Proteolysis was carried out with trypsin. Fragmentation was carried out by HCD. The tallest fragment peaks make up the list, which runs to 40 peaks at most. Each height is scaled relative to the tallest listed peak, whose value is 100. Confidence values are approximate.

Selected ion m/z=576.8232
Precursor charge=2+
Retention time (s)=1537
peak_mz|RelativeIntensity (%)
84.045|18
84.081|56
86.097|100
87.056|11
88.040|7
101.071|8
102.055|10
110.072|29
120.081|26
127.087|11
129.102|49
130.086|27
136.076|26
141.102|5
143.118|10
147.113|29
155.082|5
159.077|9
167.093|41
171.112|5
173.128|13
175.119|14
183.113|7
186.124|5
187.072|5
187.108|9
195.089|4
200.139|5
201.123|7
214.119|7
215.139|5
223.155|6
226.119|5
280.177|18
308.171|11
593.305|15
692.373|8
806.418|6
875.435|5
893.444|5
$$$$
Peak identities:
147.113,y1 +K
308.171,b2 +H[+57.0215]I
593.305,b5 +GID
692.373,b6 +V
806.418,b7 +N
893.444,b8 +S
129.102,y1-H2O
130.086,y1-NH3
875.435,b8-H2O
167.093,a1
280.177,a2
143.118,int(IG-CO)
171.112,int(IG)
173.128,int(SI-CO)
183.113,int(SI-H2O)
186.124,int(VN-CO)
201.123,int(SI)
214.119,int(VN)
84.081,immonium K-NH3
86.097,immonium L/I
87.056,immonium N
88.040,immonium D
110.072,immonium H
Sequence: H[+57.0215]IGIDVNSIK
Posterior probability: 0.50
Could also be: [+57.0215]-HIGIDVNSIK (0.40)
These differ only in where the modification sits.
Precursor neutral mass: 1151.632 Da